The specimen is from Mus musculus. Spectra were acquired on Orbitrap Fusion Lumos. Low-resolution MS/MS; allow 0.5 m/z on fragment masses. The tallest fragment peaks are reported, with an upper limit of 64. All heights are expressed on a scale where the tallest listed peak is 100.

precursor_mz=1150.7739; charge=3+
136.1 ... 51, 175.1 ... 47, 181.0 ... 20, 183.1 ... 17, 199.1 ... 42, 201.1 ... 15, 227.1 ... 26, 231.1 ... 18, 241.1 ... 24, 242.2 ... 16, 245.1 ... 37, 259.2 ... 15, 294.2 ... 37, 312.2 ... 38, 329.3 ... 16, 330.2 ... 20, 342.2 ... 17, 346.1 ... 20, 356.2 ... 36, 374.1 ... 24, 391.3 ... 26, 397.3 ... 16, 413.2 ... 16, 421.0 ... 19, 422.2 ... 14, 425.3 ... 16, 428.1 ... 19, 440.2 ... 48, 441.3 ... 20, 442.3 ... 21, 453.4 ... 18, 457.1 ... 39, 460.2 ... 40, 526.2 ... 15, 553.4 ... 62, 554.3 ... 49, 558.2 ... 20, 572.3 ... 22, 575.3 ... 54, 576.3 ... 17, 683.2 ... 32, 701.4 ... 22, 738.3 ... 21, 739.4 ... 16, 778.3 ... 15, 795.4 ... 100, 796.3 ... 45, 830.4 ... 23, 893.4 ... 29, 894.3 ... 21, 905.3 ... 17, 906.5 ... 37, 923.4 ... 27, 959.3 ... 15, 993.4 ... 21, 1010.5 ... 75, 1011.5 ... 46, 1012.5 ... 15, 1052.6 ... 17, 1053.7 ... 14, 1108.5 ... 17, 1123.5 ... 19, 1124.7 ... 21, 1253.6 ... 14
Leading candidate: LPTLQPEDDDEEEDEEDDDLSQGYDS[Phospho]SER - 0.90; else LPTLQPEDDDEEEDEEDDDLSQGYDSS[Phospho]ER - 0.10
The site of the modification is ambiguous.
Mods: phosphorylation on S26
Molecular formula: C135H201N34O70P
Share of listed intensity explained: 50%
Bonds covered: 10 of 28
Species: Mus musculus
Order not fixed by the main ion series: L1-T3, P6-D10, E12-L20, S21-Q22, G23-D25, S27-E28
Matched peaks for the first candidate: 175.1 y1, 391.3 y3, 558.2 y4, 893.4 y7, 1108.5 y9, 312.2 b3, 425.3 b4, 553.4 b5, 1124.7 b10, 1253.6 b11, 460.2 y4-H3PO4, 575.3 y5-H3PO4, 738.3 y6-H3PO4, 795.4 y7-H3PO4, 923.4 y8-H3PO4, 1010.5 y9-H3PO4, 1123.5 y10-H3PO4, 294.2 b3-H2O, 183.1 a2, 397.3 a4, 136.1 imm. Y, 576.3 y5-H3PO4 isotope, 796.3 y7-H3PO4 isotope, 894.3 y7 isotope, 1011.5 y9-H3PO4 isotope